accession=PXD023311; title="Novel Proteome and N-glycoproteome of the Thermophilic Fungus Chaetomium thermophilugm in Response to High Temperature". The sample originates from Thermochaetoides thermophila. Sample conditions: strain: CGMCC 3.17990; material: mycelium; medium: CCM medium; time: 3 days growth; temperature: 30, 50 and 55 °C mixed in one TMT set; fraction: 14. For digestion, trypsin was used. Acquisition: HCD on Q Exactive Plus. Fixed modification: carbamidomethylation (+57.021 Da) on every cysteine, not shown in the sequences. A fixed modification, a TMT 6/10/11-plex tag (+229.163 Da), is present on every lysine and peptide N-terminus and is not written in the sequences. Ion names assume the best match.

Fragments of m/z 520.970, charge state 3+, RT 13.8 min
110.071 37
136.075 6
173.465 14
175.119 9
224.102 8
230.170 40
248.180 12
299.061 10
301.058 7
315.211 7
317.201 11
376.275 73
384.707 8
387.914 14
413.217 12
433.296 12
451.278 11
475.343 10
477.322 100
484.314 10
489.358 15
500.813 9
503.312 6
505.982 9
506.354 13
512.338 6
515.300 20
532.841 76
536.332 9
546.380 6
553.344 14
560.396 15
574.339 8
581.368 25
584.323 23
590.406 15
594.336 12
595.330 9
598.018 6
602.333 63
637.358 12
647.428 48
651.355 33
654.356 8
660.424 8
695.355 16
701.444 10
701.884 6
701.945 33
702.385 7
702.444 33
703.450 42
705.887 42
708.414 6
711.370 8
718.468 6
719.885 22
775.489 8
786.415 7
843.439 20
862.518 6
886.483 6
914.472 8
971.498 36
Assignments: {"y1 +K": 376.28, "y2 +T": 477.32, "y3 +L": 590.41, "y4 +G": 647.43, "y5 +A": 718.47, "y6 +G": 775.49, "y7 +S": 862.52, "b1 +S": 317.20, "b3 +PT": 515.30, "b4 +S": 602.33, "b6 +PS": 786.42, "b7 +G": 843.44, "b8 +A": 914.47, "b9 +G": 971.50, "y4-H2O^2+": 315.21, "y5-NH3": 701.44, "b4-H2O": 584.32, "a4": 574.34, "a8": 886.48, "tag ion": 230.17}
Likeliest peptide: SPTSPSGAGLTK
Reliability: 0.99
Formula: C62[13C]8H119N15[15N]2O22
Calculated monoisotopic mass: 1559.8925 Da
Share of listed intensity explained: 43%
Bond coverage: 10 of 11
Protein: Mitochondrial import inner membrane translocase subunit TIM50 (CTHT_0063440, G0SEE3)
Taxon: Chaetomium thermophilum
Observed mass: 1559.888 Da
Order not shown by the fragments: P2-T3